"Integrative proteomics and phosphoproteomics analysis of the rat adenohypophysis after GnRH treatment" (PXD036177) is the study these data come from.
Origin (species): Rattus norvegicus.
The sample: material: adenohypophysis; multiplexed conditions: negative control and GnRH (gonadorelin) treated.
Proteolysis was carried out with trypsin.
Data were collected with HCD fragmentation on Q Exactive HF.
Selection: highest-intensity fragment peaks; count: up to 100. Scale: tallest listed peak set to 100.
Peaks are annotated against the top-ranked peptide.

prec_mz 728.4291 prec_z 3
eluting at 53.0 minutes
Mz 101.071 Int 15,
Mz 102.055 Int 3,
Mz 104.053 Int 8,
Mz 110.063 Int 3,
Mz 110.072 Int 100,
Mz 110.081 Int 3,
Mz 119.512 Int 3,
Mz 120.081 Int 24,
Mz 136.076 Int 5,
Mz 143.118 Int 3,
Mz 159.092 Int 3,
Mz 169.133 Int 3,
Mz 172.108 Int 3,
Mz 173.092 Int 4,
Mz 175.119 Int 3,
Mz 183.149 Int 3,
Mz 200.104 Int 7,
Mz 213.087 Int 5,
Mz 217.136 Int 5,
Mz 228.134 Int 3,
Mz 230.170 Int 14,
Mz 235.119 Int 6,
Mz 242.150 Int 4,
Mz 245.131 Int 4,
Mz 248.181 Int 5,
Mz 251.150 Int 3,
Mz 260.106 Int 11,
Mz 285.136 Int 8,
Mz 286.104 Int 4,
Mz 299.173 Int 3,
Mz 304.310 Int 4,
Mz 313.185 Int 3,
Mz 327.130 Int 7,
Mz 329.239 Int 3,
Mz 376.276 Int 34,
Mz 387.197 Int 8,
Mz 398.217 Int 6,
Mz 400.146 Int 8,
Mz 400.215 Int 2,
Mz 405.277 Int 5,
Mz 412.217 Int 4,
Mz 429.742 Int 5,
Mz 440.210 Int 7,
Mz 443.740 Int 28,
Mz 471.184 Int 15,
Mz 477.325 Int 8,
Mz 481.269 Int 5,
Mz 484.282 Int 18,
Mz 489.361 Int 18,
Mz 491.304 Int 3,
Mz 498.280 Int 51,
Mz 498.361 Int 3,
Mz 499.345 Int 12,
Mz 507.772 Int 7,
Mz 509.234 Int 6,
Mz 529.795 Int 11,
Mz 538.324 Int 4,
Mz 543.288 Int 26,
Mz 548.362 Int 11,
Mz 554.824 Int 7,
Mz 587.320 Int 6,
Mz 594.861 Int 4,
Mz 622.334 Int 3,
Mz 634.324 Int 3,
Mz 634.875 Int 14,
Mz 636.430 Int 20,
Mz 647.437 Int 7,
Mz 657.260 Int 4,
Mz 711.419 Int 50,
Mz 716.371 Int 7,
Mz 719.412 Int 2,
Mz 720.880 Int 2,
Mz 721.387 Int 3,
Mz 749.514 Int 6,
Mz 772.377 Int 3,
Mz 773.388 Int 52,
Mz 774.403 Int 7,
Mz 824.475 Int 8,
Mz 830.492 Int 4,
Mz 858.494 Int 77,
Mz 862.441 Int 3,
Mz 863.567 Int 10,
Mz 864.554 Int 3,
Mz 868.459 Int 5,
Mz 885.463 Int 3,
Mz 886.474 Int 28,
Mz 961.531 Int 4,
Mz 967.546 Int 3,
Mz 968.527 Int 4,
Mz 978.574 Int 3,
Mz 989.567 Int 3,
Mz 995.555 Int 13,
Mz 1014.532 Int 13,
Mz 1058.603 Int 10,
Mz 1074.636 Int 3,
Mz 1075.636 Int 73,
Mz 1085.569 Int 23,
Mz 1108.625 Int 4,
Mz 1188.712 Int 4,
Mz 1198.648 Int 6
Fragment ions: 376.276 y(1) | 489.361 y(2) | 636.430 y(3) | 749.514 y(4) | 978.574 y(6) | 1075.636 y(7) | 538.324 y(7)²⁺ | 1188.712 y(8) | 594.861 y(8)²⁺ | 329.239 b(1) | 499.345 b(3) | 711.419 b(5) | 858.494 b(6) | 995.555 b(7) | 498.280 b(7)²⁺ | 554.824 b(8)²⁺ | 1058.603 y(7)-NH3 | 213.087 int. PD | 228.134 int. NL | 251.150 int. HI | 285.136 int. FH | 327.130 int. PDN | 398.217 int. FHI | 110.072 immonium H | 120.081 immonium F | 230.170 tag ion
Proposed peptide: (tmt)-VGLPDFHIPDNLFLK(tmt)
Reliability: high
Alternative assignments: none
PTMs: a TMT 6/10/11-plex tag on the N-terminus and a TMT 6/10/11-plex tag on K15; Calculated monoisotopic mass: 2182.2556 Da; Mass error: +4.5 ppm; Intensity explained: 51%; Bonds covered: 11 of 14; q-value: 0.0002; Source protein: Apolipoprotein B-100 (Apob, Q7TMA5); Protein positions: 1234-1248; Organism: Rattus norvegicus; Observed mass: 2182.265 Da; Order not fixed by the main ion series: G2-L3, P4-D5, D10-N11